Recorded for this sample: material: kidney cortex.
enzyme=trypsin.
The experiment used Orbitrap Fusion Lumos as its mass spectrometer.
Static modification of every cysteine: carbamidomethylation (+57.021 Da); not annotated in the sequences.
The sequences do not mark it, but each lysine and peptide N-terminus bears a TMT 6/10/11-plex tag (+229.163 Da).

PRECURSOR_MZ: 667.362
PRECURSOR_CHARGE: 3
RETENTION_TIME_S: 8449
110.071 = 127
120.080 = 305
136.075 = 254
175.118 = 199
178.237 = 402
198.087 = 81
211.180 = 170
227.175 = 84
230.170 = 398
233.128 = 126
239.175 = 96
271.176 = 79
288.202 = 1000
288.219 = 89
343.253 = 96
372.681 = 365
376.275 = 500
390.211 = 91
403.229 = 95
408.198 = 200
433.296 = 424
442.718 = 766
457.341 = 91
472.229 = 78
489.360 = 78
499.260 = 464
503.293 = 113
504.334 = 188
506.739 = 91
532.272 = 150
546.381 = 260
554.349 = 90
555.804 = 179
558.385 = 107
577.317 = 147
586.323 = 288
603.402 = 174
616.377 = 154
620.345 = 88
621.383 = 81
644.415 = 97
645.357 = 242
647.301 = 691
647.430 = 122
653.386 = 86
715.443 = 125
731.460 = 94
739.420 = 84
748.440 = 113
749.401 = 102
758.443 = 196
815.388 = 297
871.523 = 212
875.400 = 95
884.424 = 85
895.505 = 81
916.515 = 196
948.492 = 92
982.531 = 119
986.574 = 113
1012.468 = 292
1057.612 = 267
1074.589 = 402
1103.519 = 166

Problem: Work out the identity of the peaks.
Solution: y1+ = 175.118 | y2+ = 288.202 | y3+ = 403.229 | y5+ = 645.357 | y6+ = 758.443 | y7+ = 871.523 | y9+ = 1057.612 | b3+ = 532.272 | b4+ = 647.301 | b6+ = 815.388 | y2-NH3+ = 271.176 | y12-NH3++ = 620.345 | b9-H2O+ = 1012.468 | intact tag = 230.170

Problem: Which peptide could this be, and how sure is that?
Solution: ACADPAAGSVILLEN(deam)LR, confident

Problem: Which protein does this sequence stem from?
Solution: Phosphoglycerate kinase (PGK1, A0ABI7VS88), residues 107 to 123.

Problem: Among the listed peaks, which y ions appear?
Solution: y1, y2, y3, y5, y6, y7 and y9.